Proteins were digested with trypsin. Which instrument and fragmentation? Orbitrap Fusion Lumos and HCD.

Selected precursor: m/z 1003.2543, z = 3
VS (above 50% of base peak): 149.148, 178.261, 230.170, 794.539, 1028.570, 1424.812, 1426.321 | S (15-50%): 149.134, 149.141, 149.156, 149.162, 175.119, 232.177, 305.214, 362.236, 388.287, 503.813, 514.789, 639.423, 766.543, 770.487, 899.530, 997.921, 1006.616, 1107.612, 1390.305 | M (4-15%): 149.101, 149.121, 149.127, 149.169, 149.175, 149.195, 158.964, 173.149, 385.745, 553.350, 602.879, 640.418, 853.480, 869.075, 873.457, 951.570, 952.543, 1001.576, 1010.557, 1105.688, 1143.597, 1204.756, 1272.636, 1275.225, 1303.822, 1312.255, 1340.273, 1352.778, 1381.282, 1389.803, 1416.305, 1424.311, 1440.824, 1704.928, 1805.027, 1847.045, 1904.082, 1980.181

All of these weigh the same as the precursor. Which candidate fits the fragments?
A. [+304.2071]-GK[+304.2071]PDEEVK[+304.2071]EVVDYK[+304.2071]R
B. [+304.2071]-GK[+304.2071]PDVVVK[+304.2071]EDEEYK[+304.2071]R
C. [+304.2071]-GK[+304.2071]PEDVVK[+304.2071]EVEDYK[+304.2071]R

B, namely [+304.2071]-GK[+304.2071]PDVVVK[+304.2071]EDEEYK[+304.2071]R.

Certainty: 90%
Labelled peaks: 1028.57 -> y5 | 794.54 -> b2 | 175.12 -> y1 | 1006.62 -> b4 | 305.21 -> cleaved tag | 514.79 -> y5++ | 503.81 -> b4++ | 766.54 -> a2 | 899.53 -> y4 | 1107.61 -> y13++ | 770.49 -> y3 | 362.24 -> b1 | 1143.60 -> y6 | 1105.69 -> b5 | 1303.82 -> b7 | 602.88 -> b6++ | 1001.58 -> y11++ | 1272.64 -> y7 | 1204.76 -> b6 | 1980.18 -> b10 | 1010.56 -> y5-H2O | 553.35 -> b5++ | 1704.93 -> y8 | 385.75 -> y3++